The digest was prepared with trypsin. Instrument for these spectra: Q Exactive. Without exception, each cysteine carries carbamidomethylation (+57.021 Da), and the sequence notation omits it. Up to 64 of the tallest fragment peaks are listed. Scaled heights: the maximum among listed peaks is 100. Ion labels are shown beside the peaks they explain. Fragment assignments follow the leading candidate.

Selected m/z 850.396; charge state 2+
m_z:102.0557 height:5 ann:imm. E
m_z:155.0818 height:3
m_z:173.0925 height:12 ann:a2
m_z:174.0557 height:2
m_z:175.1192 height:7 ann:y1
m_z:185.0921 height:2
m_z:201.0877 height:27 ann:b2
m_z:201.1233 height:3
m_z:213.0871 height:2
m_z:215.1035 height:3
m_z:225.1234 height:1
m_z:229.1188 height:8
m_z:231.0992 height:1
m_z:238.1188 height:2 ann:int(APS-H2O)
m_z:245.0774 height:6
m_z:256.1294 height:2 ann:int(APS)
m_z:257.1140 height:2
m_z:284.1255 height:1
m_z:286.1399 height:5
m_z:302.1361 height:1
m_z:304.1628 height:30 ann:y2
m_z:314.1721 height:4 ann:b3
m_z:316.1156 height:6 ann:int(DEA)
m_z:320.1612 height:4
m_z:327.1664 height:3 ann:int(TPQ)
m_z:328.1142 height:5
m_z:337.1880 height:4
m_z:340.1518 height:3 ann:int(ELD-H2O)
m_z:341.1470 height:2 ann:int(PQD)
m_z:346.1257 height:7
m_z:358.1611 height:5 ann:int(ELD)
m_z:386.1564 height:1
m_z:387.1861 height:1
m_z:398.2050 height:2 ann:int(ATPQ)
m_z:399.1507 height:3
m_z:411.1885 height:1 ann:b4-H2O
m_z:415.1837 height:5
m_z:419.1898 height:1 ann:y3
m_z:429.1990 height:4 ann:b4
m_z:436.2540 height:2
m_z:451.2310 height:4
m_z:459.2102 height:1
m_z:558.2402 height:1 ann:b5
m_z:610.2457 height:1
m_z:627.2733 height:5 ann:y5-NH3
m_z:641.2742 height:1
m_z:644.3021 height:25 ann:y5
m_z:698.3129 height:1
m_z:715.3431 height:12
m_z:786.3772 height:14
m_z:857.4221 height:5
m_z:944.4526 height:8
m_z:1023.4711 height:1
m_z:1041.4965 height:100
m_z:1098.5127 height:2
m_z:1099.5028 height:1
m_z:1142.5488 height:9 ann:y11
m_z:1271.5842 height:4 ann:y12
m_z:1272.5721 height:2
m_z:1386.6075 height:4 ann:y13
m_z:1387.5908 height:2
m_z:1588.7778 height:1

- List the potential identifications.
  AELDEAPSAATPQDER
Estimated confidence: 95%
Alternative assignments: AELDEAPSATAPQDER [5%]

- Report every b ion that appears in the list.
  b2, b3, b4 and b5.

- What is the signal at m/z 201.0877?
  The identity of the m/z 201.0877 peak is b2: the first 2 residues (AE), charge 1+.

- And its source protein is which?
  Phenylalanine--tRNA ligase beta subunit (pheT, A0AA87NP38, Treponema medium), residues 34 to 49.